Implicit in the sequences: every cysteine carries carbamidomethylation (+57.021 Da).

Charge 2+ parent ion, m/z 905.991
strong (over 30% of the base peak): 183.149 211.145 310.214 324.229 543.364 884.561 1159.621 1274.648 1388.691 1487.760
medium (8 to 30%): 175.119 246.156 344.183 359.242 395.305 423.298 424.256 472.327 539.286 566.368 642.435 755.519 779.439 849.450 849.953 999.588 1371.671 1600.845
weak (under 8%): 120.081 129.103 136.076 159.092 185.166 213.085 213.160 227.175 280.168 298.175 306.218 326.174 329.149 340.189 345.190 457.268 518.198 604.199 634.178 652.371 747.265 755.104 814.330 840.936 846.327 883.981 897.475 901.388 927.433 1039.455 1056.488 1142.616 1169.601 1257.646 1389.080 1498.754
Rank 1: LPIVNDCDELVAIIAR, high
PTMs: only the fixed ones; Elemental formula: C79H135N21O25S; Cleavages seen: 15 of 15; Species: Homo sapiens; Observed mass: 1809.967 Da; Order taken from the database: none
Assignments: 211.145 [b2+], 183.149 [a2+], 1388.691 [y12+], 1159.621 [y10+], 324.229 [b3+], 884.561 [y8+], 543.364 [y5+], 1487.760 [y13+], 1274.648 [y11+], 310.214 [internal-PIV], 999.588 [y9+], 849.953 [y15++ iso1], 642.435 [y6+], 849.450 [y15++], 755.519 [y7+], 423.298 [b4+], 359.242 [y3+], 472.327 [y4+], 175.119 [y1+], 395.305 [a4+], 246.156 [y2+], 1371.671 [y12-NH3+], 1600.845 [y14+], 424.256 [internal-PIVN], 539.286 [internal-PIVND], 306.218 [b3-H2O+], 897.475 [parent-NH3++], 840.936 [y15-NH3++], 652.371 [b6+], 927.433 [b8+], 329.149 [internal-VND], 1039.455 [b9-NH3+], 227.175 [internal-II], 185.166 [internal-IV-CO], 213.160 [internal-IV]

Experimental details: The material is from Homo sapiens. Conditions of this sample: strain: HCCLM3; material: cells; treatment: ionizing irradiation; extract: CRTC2 pull-down, tryptic digest. Enzyme: trypsin. MS2 spectra: HCD, acquired on Orbitrap Eclipse.